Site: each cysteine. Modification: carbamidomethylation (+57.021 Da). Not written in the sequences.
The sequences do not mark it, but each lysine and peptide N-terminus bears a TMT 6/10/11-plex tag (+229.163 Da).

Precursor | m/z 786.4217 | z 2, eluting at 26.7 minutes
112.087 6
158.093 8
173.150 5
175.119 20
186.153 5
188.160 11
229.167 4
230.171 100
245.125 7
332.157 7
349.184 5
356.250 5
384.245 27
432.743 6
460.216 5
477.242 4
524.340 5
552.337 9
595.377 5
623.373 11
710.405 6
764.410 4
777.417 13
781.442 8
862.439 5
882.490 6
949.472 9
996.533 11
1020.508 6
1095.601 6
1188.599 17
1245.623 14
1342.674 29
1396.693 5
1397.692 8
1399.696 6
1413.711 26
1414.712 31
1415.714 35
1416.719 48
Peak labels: 175.119: y1 +R, 349.184: y3 +SS, 477.242: y5 +GA, 862.439: y9, 949.472: y10 +S, 1020.508: y11 +A, 1188.599: y13 +PA, 1245.623: y14 +G, 384.245: b2 +PG, 552.337: b4 +PA, 623.373: b5 +A, 710.405: b6 +S, 781.442: b7 +A, 882.490: b8 +T, 996.533: b9 +N, 1095.601: b10 +V, 158.093: y1-NH3, 245.125: y2-NH3, 332.157: y3-NH3, 460.216: y5-NH3, 356.250: a2, 524.340: a4, 595.377: a5, 777.417: prec-H2O^2, 112.087: Imm-R-NH3, 230.171: intact tag
Suggested sequence: PGPAASATNVGASSR
How sure: 0.99
Modified residues: only the fixed ones
Calculated mass: 1570.8266 Da
Bonds covered: 11 of 14
Protein's organism: Oreochromis niloticus
Measured neutral mass: 1570.829 Da
Order not shown by the fragments: P3-A4, G11-A12

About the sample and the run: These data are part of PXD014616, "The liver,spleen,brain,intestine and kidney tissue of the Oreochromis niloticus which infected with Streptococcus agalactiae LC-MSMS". Source organism: Oreochromis niloticus niloticus. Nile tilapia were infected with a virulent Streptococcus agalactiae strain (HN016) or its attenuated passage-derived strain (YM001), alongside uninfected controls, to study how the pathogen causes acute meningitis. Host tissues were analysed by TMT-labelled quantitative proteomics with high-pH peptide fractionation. Experimental condition: fraction: 5. The proteins were cleaved with trypsin. Mass spectrometer Q Exactive, fragmentation HCD.